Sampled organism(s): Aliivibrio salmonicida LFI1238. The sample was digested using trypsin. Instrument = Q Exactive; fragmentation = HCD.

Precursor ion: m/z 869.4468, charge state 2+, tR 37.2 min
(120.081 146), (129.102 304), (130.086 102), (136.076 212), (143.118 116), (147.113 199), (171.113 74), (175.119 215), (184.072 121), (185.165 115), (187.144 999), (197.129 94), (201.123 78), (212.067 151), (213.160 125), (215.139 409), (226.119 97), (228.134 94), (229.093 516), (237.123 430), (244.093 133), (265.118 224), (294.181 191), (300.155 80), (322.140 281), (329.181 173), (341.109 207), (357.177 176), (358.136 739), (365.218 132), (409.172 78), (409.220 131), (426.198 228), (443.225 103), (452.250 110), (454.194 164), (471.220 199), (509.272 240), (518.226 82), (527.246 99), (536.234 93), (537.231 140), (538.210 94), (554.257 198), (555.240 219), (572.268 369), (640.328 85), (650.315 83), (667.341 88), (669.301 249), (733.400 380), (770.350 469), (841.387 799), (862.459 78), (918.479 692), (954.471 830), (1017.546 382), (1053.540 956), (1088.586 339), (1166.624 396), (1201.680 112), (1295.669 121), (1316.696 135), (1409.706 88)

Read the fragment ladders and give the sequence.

The 2+ precursor ion, m/z 869.4468, has neutral mass 1736.879 Da.

y ladder, read from the C-terminal end, beginning with water plus a proton (19.018):
y1 147.113: +128.095 = K
y2 294.181: +147.068 = F
y3 365.218: +71.037 = A
y4 452.250: +87.032 = S
y5 509.272: +57.022 = G
y6 669.301: +160.029 = C(+57.02)
y7 770.350: +101.049 = T
y8 841.387: +71.037 = A
y9 954.471: +113.084 = L/I
y10 1053.540: +99.069 = V
y11 1166.624: +113.084 = L/I
y12 1295.669: +129.045 = E
y13 1409.706: +114.037 = N
Last y ion to whole peptide (MH+): 328.18 = an unread stretch

b series from the N-terminal end, starting value H+ (1.007):
b2 215.139: +214.132 = a gap (could be L/I + T, in either order)
b3 329.181: +114.042 = N
b4 443.225: +114.044 = N
b5 572.268: +129.043 = E

From these steps alone: [214.132]NNELVLATC(+57.02)GSAFK. L stands for leucine or isoleucine, which have the same mass.

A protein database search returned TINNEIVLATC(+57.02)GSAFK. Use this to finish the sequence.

214.132: TI, 214.132 by calculation
The whole peptide comes to 1736.877 Da, against 1736.879 measured.

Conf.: 0.99
Fragment matches: y1 = 147.113, y2 = 294.181, y3 = 365.218, y4 = 452.250, y5 = 509.272, y6 = 669.301, y7 = 770.350, y8 = 841.387, y9 = 954.471, y10 = 1053.540, y11 = 1166.624, y12 = 1295.669, y13 = 1409.706, b2 = 215.139, b3 = 329.181, b4 = 443.225, b5 = 572.268, y1-H2O = 129.102, y1-NH3 = 130.086, b2-H2O = 197.129, b4-NH3 = 426.198, b5-H2O = 554.257, b5-NH3 = 555.240, b6-H2O = 667.341, a2 = 187.144, internal-IV-CO = 185.165, internal-IV = 213.160, internal-IN = 228.134, internal-NN = 229.093, internal-NE = 244.093, internal-NEI = 357.177, internal-NNE = 358.136, internal-INNE = 471.220, Imm-F = 120.081
Apparently also in the isolation window: TYGVDLAVGQPQVAYR, charge 2, m/z 868.95; its peaks: y1 = 175.119, b2 = 265.118, b3 = 322.140, y3 = 409.220, b5 = 536.234, y6 = 733.400, y8 = 918.479, y9 = 1017.546, y10 = 1088.586, y12 = 1316.696